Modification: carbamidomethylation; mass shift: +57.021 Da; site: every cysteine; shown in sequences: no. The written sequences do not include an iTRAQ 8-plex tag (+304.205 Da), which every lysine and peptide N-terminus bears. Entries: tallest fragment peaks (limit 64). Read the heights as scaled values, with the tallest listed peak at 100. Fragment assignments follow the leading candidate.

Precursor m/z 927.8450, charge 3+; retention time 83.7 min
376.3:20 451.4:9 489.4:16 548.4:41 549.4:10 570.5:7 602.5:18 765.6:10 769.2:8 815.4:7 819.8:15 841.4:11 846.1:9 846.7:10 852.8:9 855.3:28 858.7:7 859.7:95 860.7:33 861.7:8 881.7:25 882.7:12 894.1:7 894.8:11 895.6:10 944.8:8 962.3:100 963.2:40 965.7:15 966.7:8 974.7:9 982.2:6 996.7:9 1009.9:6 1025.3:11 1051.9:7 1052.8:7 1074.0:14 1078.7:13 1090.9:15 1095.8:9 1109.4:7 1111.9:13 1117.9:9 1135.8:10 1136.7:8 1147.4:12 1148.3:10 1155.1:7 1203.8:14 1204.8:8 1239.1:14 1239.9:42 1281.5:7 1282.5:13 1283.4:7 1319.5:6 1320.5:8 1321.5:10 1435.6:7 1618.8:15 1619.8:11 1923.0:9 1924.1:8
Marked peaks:
962.3  b15^2
859.7  y5
548.4  y2
860.7  y5 isotope
855.3  b13^2
376.3  b1
602.5  b3
489.4  b2
819.8  b12^2
1090.9  y17^2
965.7  b6
1203.8  y19^2
1078.7  b7
1147.4  y18^2
765.6  b4
549.4  y2 isotope
1135.8  b8
1117.9  b18^2
852.8  y13^2
1923.0  b15
846.1  b13-H2O^2
451.4  y1
974.7  y6
1924.1  b15 isotope
769.2  b11^2
966.7  b6 isotope
1136.7  b8 isotope
944.8  y15^2
Candidates, best first:
* ALLYEAIGYSETAVDPTLPK with a sodium ion in place of a proton (+21.982 Da) (unlocalised) (0.90)
Observed mass: 2780.513 Da

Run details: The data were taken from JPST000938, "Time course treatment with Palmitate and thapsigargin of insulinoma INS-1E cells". The origin of the sample is Rattus rattus. The protease used was trypsin. Spectra were acquired by CID fragmentation; the instrument was LTQ Orbitrap Velos. MS2 resolution: low (0.5 m/z tolerance).